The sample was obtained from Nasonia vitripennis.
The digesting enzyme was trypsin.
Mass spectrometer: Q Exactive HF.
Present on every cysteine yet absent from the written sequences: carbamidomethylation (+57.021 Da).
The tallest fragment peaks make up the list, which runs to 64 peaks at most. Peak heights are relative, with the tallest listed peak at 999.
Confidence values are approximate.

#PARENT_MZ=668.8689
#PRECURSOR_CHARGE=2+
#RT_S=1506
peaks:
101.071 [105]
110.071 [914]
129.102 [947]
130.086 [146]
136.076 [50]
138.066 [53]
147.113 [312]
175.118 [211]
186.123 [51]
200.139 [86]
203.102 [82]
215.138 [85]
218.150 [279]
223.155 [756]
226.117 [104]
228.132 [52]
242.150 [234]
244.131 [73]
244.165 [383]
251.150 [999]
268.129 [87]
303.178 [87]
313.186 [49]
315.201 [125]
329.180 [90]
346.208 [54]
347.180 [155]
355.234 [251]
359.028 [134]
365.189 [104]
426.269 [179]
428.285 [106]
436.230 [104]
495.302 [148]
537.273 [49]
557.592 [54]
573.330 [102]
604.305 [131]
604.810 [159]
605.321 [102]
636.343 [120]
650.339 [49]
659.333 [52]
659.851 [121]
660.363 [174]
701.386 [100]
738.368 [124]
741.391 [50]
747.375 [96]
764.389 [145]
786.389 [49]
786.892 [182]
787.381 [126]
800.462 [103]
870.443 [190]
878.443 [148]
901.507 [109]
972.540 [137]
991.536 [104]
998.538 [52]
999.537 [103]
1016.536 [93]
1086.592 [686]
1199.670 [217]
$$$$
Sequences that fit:
1) HLNATVQNLQAK (almost certain, 99%)
PTMs: none
Theoretical neutral mass: 1335.7259 Da
Error: -2.0 ppm
Cleavages seen: 11 of 11
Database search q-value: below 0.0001
Measured neutral mass: 1335.723 Da
Order not shown by the fragments: none
Marked peaks: b2 251.15 | y1-18 129.10 | imm(H) 110.07 | a2 223.16 | y10 1086.59 | y1 147.11 | y2 218.15 | internal LQ 242.15 | y11 1199.67 | precursor-17(2+) 660.36 | b3-18 347.18 | b8 878.44 | y1-17 130.09 | y9 972.54 | b6 636.34 | y8 901.51 | imm(Q) 101.07 | b4 436.23 | b3 365.19 | b9 991.54 | y7 800.46 | y5 573.33 | y6 701.39 | b7-17 747.38 | y3-17 329.18 | y2-18 200.14 | y3 346.21 | internal LN 228.13 | internal LQA 313.19 | b5 537.27